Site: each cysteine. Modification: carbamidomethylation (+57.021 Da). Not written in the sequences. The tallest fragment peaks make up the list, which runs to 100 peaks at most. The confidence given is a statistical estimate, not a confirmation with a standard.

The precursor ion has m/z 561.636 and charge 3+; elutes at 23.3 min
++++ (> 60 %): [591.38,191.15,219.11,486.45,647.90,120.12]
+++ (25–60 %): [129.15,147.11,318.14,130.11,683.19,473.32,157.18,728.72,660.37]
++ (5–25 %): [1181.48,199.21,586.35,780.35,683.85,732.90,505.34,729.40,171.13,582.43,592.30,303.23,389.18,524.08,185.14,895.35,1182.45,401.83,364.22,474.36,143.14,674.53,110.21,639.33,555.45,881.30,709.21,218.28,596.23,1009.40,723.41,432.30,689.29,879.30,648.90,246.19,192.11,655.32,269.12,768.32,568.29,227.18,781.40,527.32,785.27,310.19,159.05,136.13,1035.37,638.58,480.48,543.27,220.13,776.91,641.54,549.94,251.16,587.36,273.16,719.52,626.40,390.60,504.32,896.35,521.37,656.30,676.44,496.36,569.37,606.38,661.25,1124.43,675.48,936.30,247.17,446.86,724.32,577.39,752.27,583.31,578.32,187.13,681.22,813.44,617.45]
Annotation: 486.45 = y11³⁺ | 129.15 = y1-H2O | 147.11 = y1 | 728.72 = y11²⁺ | 660.37 = y10²⁺ | 199.21 = a2 | 524.08 = y12³⁺ | 401.83 = y6²⁺ | 364.22 = b3 | 110.21 = immonium H | 881.30 = b7 | 432.30 = y3 | 689.29 = y5 | 246.19 = y2 | 227.18 = b2 | 159.05 = immonium W | 543.27 = y4-H2O | 719.52 = b11²⁺ | 626.40 = b10²⁺ | 606.38 = b5-H2O | 752.27 = b6
Sequences that fit: {"LLHMEQELKEWVK": "highly likely, 95%"}
Mods: none | Calculated mass: 1681.8862 Da | Bonds covered: 9 of 12 | Precursor neutral mass: 1681.886 Da

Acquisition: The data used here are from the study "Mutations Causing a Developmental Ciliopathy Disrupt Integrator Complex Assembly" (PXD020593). Species listed for the study: Drosophila melanogaster and Homo sapiens. Recorded for this sample: strain: S2. Digested with trypsin. The instrument in this experiment was Orbitrap Fusion. Fragment m/z values are accurate only to about 0.5.